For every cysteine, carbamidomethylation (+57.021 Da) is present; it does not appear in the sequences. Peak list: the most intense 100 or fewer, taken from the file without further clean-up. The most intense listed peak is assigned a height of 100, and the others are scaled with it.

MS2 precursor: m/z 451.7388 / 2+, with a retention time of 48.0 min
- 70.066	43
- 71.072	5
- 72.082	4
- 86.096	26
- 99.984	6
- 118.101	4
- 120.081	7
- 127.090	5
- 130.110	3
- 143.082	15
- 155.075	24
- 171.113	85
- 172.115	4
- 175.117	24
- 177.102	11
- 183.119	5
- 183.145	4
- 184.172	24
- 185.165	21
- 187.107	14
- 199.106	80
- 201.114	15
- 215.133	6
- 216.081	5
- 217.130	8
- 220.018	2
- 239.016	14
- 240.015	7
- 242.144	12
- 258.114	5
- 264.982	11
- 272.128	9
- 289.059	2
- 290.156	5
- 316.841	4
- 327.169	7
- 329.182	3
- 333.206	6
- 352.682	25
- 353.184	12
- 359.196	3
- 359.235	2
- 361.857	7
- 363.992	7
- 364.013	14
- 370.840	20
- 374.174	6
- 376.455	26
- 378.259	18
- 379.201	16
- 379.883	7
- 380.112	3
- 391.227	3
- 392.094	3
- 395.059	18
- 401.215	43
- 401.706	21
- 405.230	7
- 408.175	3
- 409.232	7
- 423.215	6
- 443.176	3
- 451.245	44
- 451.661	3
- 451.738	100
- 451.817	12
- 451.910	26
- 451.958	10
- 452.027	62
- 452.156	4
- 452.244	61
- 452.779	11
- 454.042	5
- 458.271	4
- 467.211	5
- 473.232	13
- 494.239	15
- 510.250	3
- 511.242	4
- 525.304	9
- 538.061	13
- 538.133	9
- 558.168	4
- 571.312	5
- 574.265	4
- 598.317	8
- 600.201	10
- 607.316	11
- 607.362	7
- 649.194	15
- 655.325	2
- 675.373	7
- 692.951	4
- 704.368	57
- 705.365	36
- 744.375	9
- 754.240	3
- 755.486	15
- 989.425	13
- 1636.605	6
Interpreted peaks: 451.738 is p²⁺, 171.113 is a2, 199.106 is b2, 704.368 is y6, 401.215 is y7²⁺, 70.066 is imm P, 86.096 is imm L/I, 175.117 is y1, 494.239 is y4, 607.316 is y5, 120.081 is imm F, 172.115 is a2 isotope, 391.227 is b4-H2O
Sequences that fit:
#1 TPPLDFGR (0.95)
PTMs: none
Calculated monoisotopic mass: 901.4658 Da
Mass error: -3.0 ppm
Explained intensity: 35%
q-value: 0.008
Protein: YIP1 family protein (HFX_0630, I3R294)
Position in protein: 19-26
Protein's organism: Haloferax mediterranei
Observed mass: 901.463 Da

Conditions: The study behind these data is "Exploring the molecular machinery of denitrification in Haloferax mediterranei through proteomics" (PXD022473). The sample originates from Haloferax mediterranei ATCC 33500. Conditions of this sample: strain: R-4 (ATCC 33500); material: membrane fraction (detergent micelles); genotype: wild type; treatment: anaerobic with 50 mM nitrate (denitrifying); time: 6 days anaerobic incubation; medium: 20% salt water with 0.5% yeast extract; extract: Triton X-100 solubilised membrane proteins; method: reversed-phase peptide LC, positive ESI QTOF, Auto MS/MS. Proteins were digested with trypsin. Fragmentation mode: CID.